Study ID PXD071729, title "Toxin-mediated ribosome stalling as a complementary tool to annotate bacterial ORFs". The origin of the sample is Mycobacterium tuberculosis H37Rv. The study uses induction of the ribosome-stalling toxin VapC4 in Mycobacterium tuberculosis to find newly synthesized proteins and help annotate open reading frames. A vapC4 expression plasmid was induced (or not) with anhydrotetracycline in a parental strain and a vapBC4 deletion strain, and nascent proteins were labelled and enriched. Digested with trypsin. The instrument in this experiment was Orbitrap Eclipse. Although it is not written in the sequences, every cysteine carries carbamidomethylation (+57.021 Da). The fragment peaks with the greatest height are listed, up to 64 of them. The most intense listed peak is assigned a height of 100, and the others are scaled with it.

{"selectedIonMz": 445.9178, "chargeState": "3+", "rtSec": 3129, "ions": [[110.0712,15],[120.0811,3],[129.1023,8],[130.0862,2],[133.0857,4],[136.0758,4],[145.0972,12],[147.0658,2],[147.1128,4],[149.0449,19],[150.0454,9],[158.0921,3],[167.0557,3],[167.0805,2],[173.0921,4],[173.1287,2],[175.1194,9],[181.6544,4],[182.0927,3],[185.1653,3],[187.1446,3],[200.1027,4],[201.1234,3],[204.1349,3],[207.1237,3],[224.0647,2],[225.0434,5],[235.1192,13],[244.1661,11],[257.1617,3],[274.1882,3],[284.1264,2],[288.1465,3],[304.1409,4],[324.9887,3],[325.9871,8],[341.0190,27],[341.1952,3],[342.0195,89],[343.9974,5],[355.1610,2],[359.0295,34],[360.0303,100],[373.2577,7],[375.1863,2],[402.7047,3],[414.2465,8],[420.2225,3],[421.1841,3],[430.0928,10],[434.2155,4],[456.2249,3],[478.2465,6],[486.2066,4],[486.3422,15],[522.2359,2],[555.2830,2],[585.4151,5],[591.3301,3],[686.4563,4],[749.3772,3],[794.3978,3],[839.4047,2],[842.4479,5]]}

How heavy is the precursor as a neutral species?
With 1.00728 as the proton mass, (m/z − 1.00728) × 3 = 1334.732 Da.

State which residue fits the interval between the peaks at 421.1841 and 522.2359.
The spacing comes out at 101.0518. That corresponds to threonine (T), residue mass 101.0477.

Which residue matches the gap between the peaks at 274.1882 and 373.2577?
A difference of 99.0695 is observed; it matches valine (V), residue mass 99.0684.

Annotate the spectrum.
y1 = 175.1194 | y2 = 274.1882 | y3 = 373.2577 | y4 = 486.3422 | y5 = 585.4151 | y6 = 686.4563 | b2 = 235.1192 | b4 = 421.1841 | b5 = 522.2359 | y1-NH3 = 158.0921 | y2-NH3 = 257.1617 | y11-NH3^2+ = 591.3301 | b3-H2O = 288.1465 | a2 = 207.1237 | Imm-H = 110.0712

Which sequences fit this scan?
HPADTQTVLVVR (0.99)